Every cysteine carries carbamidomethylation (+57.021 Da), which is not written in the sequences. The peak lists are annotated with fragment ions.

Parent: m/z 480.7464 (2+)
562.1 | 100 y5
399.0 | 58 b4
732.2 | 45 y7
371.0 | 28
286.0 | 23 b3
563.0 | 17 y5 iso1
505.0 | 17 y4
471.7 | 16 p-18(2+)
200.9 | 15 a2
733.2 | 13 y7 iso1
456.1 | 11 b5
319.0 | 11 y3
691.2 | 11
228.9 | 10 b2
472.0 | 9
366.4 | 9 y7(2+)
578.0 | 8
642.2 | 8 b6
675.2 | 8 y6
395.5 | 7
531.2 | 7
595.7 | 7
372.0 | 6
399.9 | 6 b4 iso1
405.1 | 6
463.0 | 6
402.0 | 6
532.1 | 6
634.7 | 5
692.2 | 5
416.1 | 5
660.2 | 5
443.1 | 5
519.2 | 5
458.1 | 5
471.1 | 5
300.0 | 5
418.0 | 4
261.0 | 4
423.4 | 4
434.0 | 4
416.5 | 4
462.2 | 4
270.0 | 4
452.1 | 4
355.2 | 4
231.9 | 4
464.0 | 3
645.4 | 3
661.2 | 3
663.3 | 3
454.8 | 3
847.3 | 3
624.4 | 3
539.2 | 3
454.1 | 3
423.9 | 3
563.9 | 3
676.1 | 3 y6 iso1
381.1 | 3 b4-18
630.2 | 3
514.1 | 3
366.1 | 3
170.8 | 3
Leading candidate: DLGIGWSGR
Confidence: high
PTMs: none
Chemical formula: C42H65N13O13
Calculated monoisotopic mass: 959.4825 Da
Precursor error: -4.4 ppm
Matched intensity: 61%
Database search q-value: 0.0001
Stretches of unproven order: D1-L2, S7-R9

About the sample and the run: Species sampled: Rhizobium cf. leguminosarum. Sample conditions: material: whole cell lysate; treatment: sulfoquinovose. Peptides were generated by digestion with trypsin. Measured on LTQ Orbitrap Elite (CID). Low-resolution MS/MS; allow 0.5 m/z on fragment masses.